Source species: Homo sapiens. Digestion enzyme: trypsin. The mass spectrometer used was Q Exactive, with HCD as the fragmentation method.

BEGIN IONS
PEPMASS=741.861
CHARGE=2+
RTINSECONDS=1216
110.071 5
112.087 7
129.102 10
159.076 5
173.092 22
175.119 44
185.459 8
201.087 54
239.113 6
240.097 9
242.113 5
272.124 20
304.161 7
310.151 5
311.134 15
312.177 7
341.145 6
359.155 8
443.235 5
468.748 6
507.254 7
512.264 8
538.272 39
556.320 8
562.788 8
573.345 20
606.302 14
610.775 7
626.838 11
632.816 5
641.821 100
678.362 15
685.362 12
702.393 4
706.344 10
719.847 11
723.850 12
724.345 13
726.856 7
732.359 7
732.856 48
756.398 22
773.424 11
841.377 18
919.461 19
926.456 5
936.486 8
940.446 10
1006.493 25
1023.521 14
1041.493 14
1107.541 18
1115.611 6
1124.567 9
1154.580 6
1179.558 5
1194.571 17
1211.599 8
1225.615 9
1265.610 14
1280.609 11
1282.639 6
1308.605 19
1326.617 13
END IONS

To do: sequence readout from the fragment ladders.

Given a precursor m/z of 741.861 and a charge of 2+, the neutral mass equals 1481.707 Da.

y ladder, read from the C-terminal end, beginning with water plus a proton (19.018):
y1 175.119: +156.101 = R
y2 304.161: +129.042 = E
y4 573.345: +269.184 = possibly L/I + R (order not shown)
y5 702.393: +129.048 = E
y6 773.424: +71.031 = A
y7 936.486: +163.062 = Y
y8 1023.521: +87.035 = S
y9 1124.567: +101.046 = T
y10 1211.599: +87.032 = S
y11 1282.639: +71.040 = A
Taking the last y ion from MH+ leaves 200.08 = possibly A + E (order not shown)

Beginning at a proton (1.007), read the b ions from the N-terminus:
b2 201.087: +200.080 = possibly A + E (order not shown)
b3 272.124: +71.037 = A
b4 359.155: +87.031 = S
b ion 1179.558: +820.403 = an unassigned stretch
b ion 1308.605: +129.047 = E
Last b -> MH+ - H2O (whole peptide): 156.10 = R

Putting the steps together: [200.080 Da]ASTSYAE[269.184 Da]ER. This is not a full sequence.

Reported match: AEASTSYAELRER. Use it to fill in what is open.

AE accounts for the 200.080 gap (calc. 200.080).
LR accounts for the 269.184 gap (calc. 269.185).
The peptide's calculated mass is 1481.711 Da.

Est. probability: 0.99
Peak labels: 175.12 [y1]; 304.16 [y2]; 573.35 [y4]; 702.39 [y5]; 773.42 [y6]; 936.49 [y7]; 468.75 [y7^2]; 1023.52 [y8]; 512.26 [y8^2]; 1124.57 [y9]; 562.79 [y9^2]; 1211.60 [y10]; 606.30 [y10^2]; 1282.64 [y11]; 641.82 [y11^2]; 706.34 [y12^2]; 201.09 [b2]; 272.12 [b3]; 359.16 [b4]; 1179.56 [b11]; 1308.61 [b12]; 443.24 [y3-NH3]; 556.32 [y4-NH3]; 685.36 [y5-NH3]; 756.40 [y6-NH3]; 919.46 [y7-NH3]; 1006.49 [y8-NH3]; 1107.54 [y9-NH3]; 1194.57 [y10-NH3]; 1265.61 [y11-NH3]; 632.82 [y11-H2O^2]; 341.15 [b4-H2O]; 173.09 [a2]; 1280.61 [a12]; 732.86 [p-H2O^2]; 159.08 [internal AS]; 112.09 [Imm-R-NH3]